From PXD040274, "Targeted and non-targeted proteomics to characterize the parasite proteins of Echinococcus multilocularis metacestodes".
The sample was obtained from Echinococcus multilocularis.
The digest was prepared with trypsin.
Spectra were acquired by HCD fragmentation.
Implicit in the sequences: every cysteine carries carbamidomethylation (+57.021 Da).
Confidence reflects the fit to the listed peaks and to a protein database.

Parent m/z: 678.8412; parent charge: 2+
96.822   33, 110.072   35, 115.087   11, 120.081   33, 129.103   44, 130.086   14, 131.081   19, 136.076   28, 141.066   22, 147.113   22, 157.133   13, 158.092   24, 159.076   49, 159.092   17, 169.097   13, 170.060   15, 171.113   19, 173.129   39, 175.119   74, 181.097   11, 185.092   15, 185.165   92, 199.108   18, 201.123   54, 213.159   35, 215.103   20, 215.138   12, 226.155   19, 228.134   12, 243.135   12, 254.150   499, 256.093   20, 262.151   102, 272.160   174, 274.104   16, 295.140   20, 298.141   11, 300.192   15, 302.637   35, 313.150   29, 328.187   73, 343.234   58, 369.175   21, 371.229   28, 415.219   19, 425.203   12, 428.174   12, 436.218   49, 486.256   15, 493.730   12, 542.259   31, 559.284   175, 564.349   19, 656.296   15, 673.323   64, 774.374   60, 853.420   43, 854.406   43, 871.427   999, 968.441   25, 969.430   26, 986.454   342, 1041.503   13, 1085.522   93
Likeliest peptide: ASLVDPTNPAESR
P(correct): 99%
Theoretical neutral mass: 1355.6681 Da
Backbone bonds with an ion: 9 of 12
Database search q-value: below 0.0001
Organism: Echinococcus multilocularis
Order taken from the database: A1-S2, P9-E11
Annotation: y1 at 175.119 | y2 at 262.151 | y5 at 559.284 | y6 at 673.323 | y7 at 774.374 | y8 at 871.427 | y8(2+) at 436.218 | y9 at 986.454 | y9(2+) at 493.730 | y10 at 1085.522 | b2 at 159.076 | b3 at 272.160 | b4 at 371.229 | b5 at 486.256 | y1-17 at 158.092 | y5-17 at 542.259 | y6-17 at 656.296 | y8-18 at 853.420 | y8-17 at 854.406 | y9-18 at 968.441 | y9-17 at 969.430 | b2-18 at 141.066 | b3-18 at 254.150 | a2 at 131.081 | a4 at 343.234 | int PA at 169.097 | int PT-28 at 171.113 | int SL-28 at 173.129 | int PT-18 at 181.097 | int LV-28 at 185.165 | int PT at 199.108 | int SL at 201.123 | int LV at 213.159 | int VD at 215.103 | int PTN-18 at 295.140 | int PAE at 298.141 | int SLV at 300.192 | int PTN at 313.150 | int LVD at 328.187 | int SLVD at 415.219 | int DPTN at 428.174